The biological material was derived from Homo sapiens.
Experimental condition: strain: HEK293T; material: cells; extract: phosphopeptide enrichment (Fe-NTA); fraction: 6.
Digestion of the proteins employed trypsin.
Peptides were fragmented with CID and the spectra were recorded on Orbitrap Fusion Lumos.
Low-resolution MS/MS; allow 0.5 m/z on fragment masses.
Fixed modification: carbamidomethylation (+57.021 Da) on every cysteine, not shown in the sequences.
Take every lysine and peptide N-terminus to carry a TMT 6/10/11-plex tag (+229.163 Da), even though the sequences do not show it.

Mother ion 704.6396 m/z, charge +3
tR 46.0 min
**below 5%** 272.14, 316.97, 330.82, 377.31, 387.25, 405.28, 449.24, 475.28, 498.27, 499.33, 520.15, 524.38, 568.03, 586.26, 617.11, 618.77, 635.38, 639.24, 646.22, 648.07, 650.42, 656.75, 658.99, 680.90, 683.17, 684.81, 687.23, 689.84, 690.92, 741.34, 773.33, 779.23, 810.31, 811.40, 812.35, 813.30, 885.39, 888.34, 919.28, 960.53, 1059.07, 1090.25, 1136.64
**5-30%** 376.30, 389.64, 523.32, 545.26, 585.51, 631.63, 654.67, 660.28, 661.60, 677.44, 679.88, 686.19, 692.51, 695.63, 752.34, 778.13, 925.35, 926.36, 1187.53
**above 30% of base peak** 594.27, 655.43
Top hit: MNGVM(ox)FPGNS(ph)PSYTER 0.75; or M(ox)NGVMFPGNS(ph)PSYTER 0.25
The fragments leave the site open.
Protein's organism: Homo sapiens
Annotation under the best match: {"405.28": "y3", "655.43": "y5", "752.34": "y6", "919.28": "y7", "1187.53": "y10", "594.27": "y10++", "741.34": "y12++", "475.28": "b2", "925.35": "b6", "387.25": "y3-H2O", "545.26": "y10-H3PO4++", "585.51": "y10-H2O++", "618.77": "y11-H3PO4++", "692.51": "y12-H3PO4++", "631.63": "b10-H3PO4++ or b4", "926.36": "b6 isotope"}